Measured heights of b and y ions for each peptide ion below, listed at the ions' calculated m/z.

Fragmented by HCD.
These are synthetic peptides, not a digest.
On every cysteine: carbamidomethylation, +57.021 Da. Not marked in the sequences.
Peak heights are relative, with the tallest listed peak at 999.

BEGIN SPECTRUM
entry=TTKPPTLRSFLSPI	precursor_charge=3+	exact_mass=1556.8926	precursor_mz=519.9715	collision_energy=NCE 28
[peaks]
132.102:21 = y1
203.103:53 = b2
229.155:999 = y2
316.187:69 = y3
331.198:52 = b3
410.240:9 = y7++
428.250:19 = b4
448.272:6 = b8++
491.788:26 = b9++
565.322:95 = b10++
565.832:41 = y10++
614.358:16 = y11++
621.864:152 = b11++
665.380:563 = b12++
982.568:67 = b9
1130.657:11 = y10
END SPECTRUM

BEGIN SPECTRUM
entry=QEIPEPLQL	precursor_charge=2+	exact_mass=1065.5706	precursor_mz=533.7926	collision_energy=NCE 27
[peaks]
132.102:378 = y1
258.108:161 = b2
260.160:331 = y2
371.193:311 = b3
373.245:40 = y3
468.245:128 = b4
470.297:176 = y4
597.288:999 = b5
694.341:189 = b6
696.393:115 = y6
807.425:546 = b7
END SPECTRUM

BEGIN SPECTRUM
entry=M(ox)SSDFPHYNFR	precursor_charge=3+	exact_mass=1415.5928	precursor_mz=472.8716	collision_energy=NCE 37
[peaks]
175.119:176 = y1
235.075:26 = b2
322.187:77 = y2
368.680:770 = y5++
417.206:593 = y6++
436.230:265 = y3
437.134:19 = b4
490.741:59 = y7++
548.254:24 = y8++
591.770:21 = y9++
599.294:999 = y4
736.353:549 = y5
833.405:634 = y6
980.474:40 = y7
1095.501:10 = y8
END SPECTRUM

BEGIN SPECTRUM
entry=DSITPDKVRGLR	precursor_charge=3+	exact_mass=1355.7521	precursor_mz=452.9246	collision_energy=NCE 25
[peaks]
175.119:17 = y1
203.066:99 = b2
288.203:4 = y2
316.150:39 = b3
364.748:93 = y6++
417.198:73 = b4
422.262:21 = y7++
470.788:731 = y8++
506.775:5 = b9++
521.312:999 = y9++
577.854:446 = y10++
621.370:19 = y11++
END SPECTRUM

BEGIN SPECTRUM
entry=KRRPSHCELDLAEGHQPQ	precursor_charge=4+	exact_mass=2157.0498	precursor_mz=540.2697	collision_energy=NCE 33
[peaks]
147.076:186 = y1
244.129:65 = y2
308.164:7 = b7+++
351.179:61 = b8+++
372.188:50 = y3
381.728:11 = b6++
383.678:17 = y7++
388.873:19 = b9+++
427.216:236 = b10+++
461.743:7 = b7++
464.910:22 = b11+++
488.589:21 = b12+++
509.247:15 = y4
526.264:132 = b8++
566.268:46 = y5
582.806:45 = b9++
596.297:35 = b15+++
638.983:126 = b16+++
640.320:999 = b10++
671.334:10 = b17+++
695.311:68 = y6
696.862:261 = b11++
732.380:110 = b12++
766.348:33 = y7
796.902:10 = b13++
825.412:31 = b14++
879.432:8 = y8
893.942:21 = b15++
END SPECTRUM

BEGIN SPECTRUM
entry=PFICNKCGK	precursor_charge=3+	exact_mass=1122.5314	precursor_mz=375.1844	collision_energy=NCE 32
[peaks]
147.113:187 = y1
182.586:8 = y3++
204.134:279 = y2
245.128:705 = b2
246.634:17 = y4++
303.655:24 = y5++
358.213:153 = b3
364.165:999 = y3
383.670:464 = y6++
440.212:307 = y7++
492.260:321 = y4
513.747:146 = y8++
606.303:317 = y5
632.286:7 = b5
766.333:920 = y6
879.418:93 = y7
END SPECTRUM

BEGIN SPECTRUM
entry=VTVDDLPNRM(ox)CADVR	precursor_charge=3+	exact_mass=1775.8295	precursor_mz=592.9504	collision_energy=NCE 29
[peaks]
175.119:52 = y1
201.123:313 = b2
274.187:746 = y2
415.219:22 = b4
530.246:12 = b5
567.761:272 = y9++
624.303:274 = y10++
681.816:228 = y11++
739.330:608 = y12++
788.864:999 = y13++
839.388:491 = y14++
END SPECTRUM

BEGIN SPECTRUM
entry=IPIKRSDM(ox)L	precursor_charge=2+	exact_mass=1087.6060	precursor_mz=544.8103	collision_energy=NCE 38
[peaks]
132.102:110 = y1
211.144:261 = b2
279.137:60 = y2
439.742:77 = y7++
479.263:108 = b8++
488.268:999 = y8++
637.297:111 = y5
765.392:636 = y6
878.476:485 = y7
975.529:360 = y8
END SPECTRUM

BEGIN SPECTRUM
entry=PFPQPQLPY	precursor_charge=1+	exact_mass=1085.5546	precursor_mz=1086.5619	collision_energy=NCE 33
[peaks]
182.081:7 = y1
245.128:364 = b2
279.134:357 = y2
342.181:126 = b3
392.218:424 = y3
470.240:781 = b4
520.277:11 = y4
567.293:99 = b5
617.329:999 = y5
695.351:286 = b6
745.388:30 = y6
808.435:584 = b7
842.441:335 = y7
905.488:33 = b8
989.509:85 = y8
END SPECTRUM

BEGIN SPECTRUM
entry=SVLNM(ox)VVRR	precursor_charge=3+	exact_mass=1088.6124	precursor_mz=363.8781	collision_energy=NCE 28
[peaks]
175.119:175 = y1
187.108:168 = b2
215.648:4 = y3++
265.182:28 = y4++
331.220:6 = y2
338.700:26 = y5++
395.721:238 = y6++
430.288:14 = y3
452.263:999 = y7++
458.258:4 = b8++
501.797:43 = y8++
529.357:13 = y4
561.270:5 = b5
676.392:3 = y5
END SPECTRUM